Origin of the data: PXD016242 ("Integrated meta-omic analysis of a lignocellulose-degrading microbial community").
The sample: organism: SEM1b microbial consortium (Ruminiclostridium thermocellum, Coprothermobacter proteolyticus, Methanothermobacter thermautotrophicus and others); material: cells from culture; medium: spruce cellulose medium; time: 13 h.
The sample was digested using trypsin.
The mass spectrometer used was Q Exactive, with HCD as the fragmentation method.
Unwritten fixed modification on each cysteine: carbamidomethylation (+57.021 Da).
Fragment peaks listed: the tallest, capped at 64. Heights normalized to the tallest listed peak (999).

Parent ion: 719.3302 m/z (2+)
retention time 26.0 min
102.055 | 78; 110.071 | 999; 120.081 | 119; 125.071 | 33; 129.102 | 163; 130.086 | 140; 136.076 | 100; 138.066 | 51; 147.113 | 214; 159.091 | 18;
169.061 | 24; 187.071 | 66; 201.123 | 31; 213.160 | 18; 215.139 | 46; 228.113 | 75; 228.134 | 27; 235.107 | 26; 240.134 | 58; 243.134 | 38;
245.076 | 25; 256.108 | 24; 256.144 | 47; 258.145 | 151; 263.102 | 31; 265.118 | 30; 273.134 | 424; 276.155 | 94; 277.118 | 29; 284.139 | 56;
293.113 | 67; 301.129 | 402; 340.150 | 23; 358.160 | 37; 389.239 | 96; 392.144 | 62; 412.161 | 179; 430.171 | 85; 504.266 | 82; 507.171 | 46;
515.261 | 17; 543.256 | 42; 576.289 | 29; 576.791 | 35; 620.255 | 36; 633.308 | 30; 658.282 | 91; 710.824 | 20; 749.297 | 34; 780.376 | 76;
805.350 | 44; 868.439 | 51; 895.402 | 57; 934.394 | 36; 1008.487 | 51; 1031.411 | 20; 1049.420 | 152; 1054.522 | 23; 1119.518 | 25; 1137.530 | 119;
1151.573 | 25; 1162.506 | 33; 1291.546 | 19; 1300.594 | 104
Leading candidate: HYEIDFEDLEK [99%]
PTMs: none | Elemental formula: C65H92N14O23 | Calculated monoisotopic mass: 1436.6460 Da | Precursor error: -0.1 ppm | Share of listed intensity explained: 86% | Backbone bonds with an ion: 10 of 10 | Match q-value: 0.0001 | Source protein: cysteine-S-conjugate beta-lyase (Cthe_2800, A3DJ70) | Location: 146-156 | Observed mass: 1436.646 Da | Order taken from the database: none
Peak labels: 102.055 -> immonium E | 110.071 -> immonium H | 120.081 -> immonium F | 129.102 -> y1-18 | 130.086 -> y1-17 | 136.076 -> immonium Y | 147.113 -> y1 | 215.139 -> internal EI-28 | 235.107 -> internal DF-28 | 243.134 -> internal EI | 245.076 -> internal ED | 258.145 -> y2-18 | 263.102 -> internal DF | 265.118 -> internal YE-28 | 273.134 -> a2 | 276.155 -> y2 | 277.118 -> internal FE | 293.113 -> internal YE | 301.129 -> b2 | 340.150 -> internal EID-18 | 358.160 -> internal EID | 389.239 -> y3 | 392.144 -> internal DFE | 412.161 -> b3-18 | 430.171 -> b3 | 504.266 -> y4 | 507.171 -> internal DFED | 515.261 -> a4 | 543.256 -> b4 | 633.308 -> y5 | 658.282 -> b5 | 780.376 -> y6 | 805.350 -> b6 | 895.402 -> y7 | 934.394 -> b7 | 1008.487 -> y8 | 1031.411 -> b8-18 | 1049.420 -> b8 | 1119.518 -> y9-18 | 1137.530 -> y9 | 1162.506 -> b9 | 1291.546 -> b10 | 1300.594 -> y10